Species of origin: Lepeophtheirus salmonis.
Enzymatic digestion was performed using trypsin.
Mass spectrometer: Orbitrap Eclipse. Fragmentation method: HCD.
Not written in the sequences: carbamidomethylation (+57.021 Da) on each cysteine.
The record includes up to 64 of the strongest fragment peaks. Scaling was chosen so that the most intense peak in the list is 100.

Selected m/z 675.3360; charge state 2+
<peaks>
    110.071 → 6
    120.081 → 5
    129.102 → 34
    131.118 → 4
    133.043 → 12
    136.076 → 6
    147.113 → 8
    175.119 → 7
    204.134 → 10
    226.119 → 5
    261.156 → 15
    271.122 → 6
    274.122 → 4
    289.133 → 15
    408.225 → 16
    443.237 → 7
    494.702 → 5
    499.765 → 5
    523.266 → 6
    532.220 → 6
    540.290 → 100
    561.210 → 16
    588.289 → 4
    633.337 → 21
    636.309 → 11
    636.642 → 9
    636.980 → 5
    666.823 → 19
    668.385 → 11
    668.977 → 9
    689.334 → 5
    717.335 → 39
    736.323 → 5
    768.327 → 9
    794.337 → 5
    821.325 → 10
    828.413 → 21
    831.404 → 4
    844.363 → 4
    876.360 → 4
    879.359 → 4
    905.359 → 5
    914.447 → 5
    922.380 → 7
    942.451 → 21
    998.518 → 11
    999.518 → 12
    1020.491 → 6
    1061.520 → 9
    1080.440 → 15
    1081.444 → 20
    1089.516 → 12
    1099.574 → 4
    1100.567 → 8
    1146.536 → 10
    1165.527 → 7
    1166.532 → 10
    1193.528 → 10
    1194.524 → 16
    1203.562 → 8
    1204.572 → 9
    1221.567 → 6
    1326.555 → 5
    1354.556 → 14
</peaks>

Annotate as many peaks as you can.
147.11 y1 +K; 204.13 y2 +G; 261.16 y3 +G; 408.23 y4 +F; 633.34 y6 +PQ; 588.29 b5; 717.34 b6 +E; 942.45 b8 +PQ; 1089.52 b9 +F; 1146.54 b10 +G; 1203.56 b11 +G; 129.10 y1-H2O; 914.45 a8; 1061.52 a9; 666.82 parent-NH3 2+; 120.08 F immonium; 133.04 C(cam) immonium; 1204.57 b11 M+1

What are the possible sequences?
GRTCIEPQFGGK, 99%
Another precursor seems to contribute: DRCEPYTTGLCKPGPNR, 3+, precursor 674.32. Ions: 175.12 y1; 443.24 y4; 540.29 y5; 561.21 b4; 668.39 y6; 821.33 b6; 828.41 y7; 998.52 y9; 1080.44 b9; 1099.57 y10; 1193.53 b10